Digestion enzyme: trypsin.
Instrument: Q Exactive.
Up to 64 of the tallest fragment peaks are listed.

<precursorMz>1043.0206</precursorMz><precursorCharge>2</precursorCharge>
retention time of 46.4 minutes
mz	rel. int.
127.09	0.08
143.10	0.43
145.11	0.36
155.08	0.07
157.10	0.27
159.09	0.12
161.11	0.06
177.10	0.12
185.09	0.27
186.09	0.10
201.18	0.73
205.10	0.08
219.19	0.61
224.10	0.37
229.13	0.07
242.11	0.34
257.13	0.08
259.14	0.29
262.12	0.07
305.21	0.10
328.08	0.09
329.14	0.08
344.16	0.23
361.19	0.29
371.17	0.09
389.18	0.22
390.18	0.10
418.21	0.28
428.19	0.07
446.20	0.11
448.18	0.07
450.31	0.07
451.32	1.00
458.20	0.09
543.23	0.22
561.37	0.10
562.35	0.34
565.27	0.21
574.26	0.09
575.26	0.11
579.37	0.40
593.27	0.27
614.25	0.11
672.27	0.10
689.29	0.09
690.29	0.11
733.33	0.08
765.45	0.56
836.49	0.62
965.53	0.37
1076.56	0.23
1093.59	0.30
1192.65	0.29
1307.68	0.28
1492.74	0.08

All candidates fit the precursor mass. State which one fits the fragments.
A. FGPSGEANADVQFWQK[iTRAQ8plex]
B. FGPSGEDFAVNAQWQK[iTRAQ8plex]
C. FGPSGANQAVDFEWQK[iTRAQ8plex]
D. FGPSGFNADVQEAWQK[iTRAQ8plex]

Choose D, FGPSGFNADVQEAWQK[iTRAQ8plex].

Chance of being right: 99%
Matched peaks: 127.09 internal GP-CO | 155.08 internal GP | 157.10 internal PS-CO | 159.09 Imm-W | 177.10 a2 | 185.09 internal PS | 186.09 internal NA | 205.10 b2 | 224.10 internal GPS-H2O | 242.11 internal GPS | 262.12 internal FN | 305.21 whole tag | 329.14 internal QEA | 361.19 a4 | 371.17 b4-H2O | 389.18 b4 | 390.18 internal GFNA | 418.21 a5 | 428.19 b5-H2O | 446.20 b5 | 448.18 internal FNAD | 451.32 y1 | 561.37 y2-H2O | 562.35 y2-NH3 | 565.27 a6 | 574.26 internal PSGFNA | 575.26 b6-H2O | 579.37 y2 | 593.27 b6 | 690.29 b7-NH3 | 765.45 y3 | 836.49 y4 | 965.53 y5 | 1076.56 y6-NH3 | 1093.59 y6 | 1192.65 y7 | 1307.68 y8